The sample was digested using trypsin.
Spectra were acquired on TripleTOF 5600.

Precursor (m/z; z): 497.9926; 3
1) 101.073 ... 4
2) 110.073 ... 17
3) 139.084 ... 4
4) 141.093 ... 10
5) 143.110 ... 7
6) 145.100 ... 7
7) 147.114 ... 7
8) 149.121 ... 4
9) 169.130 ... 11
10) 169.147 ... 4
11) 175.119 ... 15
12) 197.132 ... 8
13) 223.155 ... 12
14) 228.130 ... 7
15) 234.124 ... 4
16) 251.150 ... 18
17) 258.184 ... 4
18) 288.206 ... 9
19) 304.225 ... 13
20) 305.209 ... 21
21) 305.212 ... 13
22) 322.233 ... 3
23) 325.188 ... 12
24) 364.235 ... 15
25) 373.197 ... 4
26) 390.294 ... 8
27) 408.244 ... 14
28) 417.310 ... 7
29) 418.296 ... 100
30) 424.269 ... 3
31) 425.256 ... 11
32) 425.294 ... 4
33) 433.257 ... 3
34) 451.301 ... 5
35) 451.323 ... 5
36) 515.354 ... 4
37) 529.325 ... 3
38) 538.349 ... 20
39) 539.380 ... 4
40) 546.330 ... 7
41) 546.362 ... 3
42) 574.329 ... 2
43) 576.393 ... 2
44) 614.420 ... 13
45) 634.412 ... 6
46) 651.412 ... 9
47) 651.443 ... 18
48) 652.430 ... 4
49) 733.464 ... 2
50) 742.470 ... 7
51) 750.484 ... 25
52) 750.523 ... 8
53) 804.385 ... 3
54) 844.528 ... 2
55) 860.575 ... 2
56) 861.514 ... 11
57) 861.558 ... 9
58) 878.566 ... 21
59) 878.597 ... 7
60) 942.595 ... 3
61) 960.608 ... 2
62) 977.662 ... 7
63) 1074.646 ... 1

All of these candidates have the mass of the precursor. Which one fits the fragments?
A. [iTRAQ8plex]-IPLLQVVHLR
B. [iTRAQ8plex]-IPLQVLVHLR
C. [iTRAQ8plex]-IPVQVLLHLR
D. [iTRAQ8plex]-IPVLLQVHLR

C

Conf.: firm, 99%
Fragment assignments: 418.296: b1, 750.484: y6, 878.566: y7, 538.349: y4, 251.150: internal LH, 651.443: y5, 110.073: immonium H, 175.119: y1, 364.235: internal LLH, 305.212: intact tag, 614.420: b3, 223.155: internal LH-CO, 325.188: internal PVQ, 425.256: y3, 861.514: y7-NH3, 288.206: y2, 742.470: b4, 634.412: y5-NH3, 515.354: b2, 529.325: y9-NH3++, 733.464: y6-NH3, 960.608: y8-NH3